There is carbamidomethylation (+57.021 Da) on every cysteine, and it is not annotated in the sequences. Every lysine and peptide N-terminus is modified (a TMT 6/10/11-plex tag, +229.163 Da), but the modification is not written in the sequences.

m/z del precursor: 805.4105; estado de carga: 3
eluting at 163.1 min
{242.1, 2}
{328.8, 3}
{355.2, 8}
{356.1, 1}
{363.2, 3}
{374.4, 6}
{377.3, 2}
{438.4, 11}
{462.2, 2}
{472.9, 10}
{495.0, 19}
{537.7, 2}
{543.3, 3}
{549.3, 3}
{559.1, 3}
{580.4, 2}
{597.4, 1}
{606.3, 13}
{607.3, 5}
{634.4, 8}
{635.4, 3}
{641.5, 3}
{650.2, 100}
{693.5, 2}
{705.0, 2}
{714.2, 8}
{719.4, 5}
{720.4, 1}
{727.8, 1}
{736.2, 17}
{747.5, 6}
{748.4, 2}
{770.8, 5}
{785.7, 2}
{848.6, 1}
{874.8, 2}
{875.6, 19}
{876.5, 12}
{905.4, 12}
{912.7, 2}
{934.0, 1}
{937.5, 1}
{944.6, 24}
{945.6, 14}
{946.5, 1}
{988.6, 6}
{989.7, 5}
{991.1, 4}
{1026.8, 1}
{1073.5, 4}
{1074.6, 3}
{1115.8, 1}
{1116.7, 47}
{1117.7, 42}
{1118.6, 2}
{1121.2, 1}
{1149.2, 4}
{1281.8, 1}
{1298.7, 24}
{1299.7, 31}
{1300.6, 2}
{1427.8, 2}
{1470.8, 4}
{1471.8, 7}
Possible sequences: {"FPCLQLQPQEPQIGGEGMR": 0.99}
Chemical formula: C102[13C]4H169N28[15N]O31S2 | Mass error: +0.5 ppm | Share of listed intensity explained: 80%
Assigned peaks:
{242.1, 2} <none>
{328.8, 3} <none>
{355.2, 8} <none>
{356.1, 1} <none>
{363.2, 3} <y3>
{374.4, 6} <none>
{377.3, 2} <b1>
{438.4, 11} <b5^2+>
{462.2, 2} <none>
{472.9, 10} <y9^2+>
{495.0, 19} <b6^2+>
{537.7, 2} <none>
{543.3, 3} <none>
{549.3, 3} <y5>
{559.1, 3} <none>
{580.4, 2} <none>
{597.4, 1} <none>
{606.3, 13} <y6>
{607.3, 5} <y6 13C>
{634.4, 8} <b3>
{635.4, 3} <b3 13C>
{641.5, 3} <none>
{650.2, 100} <y12^2+>
{693.5, 2} <none>
{705.0, 2} <y13-18^2+>
{714.2, 8} <y13^2+>
{719.4, 5} <y7>
{720.4, 1} <y7 13C>
{727.8, 1} <none>
{736.2, 17} <b10^2+>
{747.5, 6} <b4>
{748.4, 2} <b4 13C>
{770.8, 5} <none>
{785.7, 2} <none>
{848.6, 1} <none>
{874.8, 2} <none>
{875.6, 19} <b5>
{876.5, 12} <b5 13C>
{905.4, 12} <b13^2+>
{912.7, 2} <none>
{934.0, 1} <none>
{937.5, 1} <none>
{944.6, 24} <y9>
{945.6, 14} <y9 13C>
{946.5, 1} <none>
{988.6, 6} <b6>
{989.7, 5} <b6 13C>
{991.1, 4} <none>
{1026.8, 1} <none>
{1073.5, 4} <y10>
{1074.6, 3} <y10 13C>
{1115.8, 1} <none>
{1116.7, 47} <b7>
{1117.7, 42} <b7 13C>
{1118.6, 2} <none>
{1121.2, 1} <none>
{1149.2, 4} <none>
{1281.8, 1} <none>
{1298.7, 24} <y12>
{1299.7, 31} <none>
{1300.6, 2} <none>
{1427.8, 2} <none>
{1470.8, 4} <b10>
{1471.8, 7} <none>

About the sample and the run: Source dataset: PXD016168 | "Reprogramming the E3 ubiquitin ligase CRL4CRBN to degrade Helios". Species of origin: Homo sapiens. Cleavage enzyme: trypsin. Instrument: Orbitrap Fusion Lumos, CID. The fragment scans are low resolution (about ±0.5 m/z).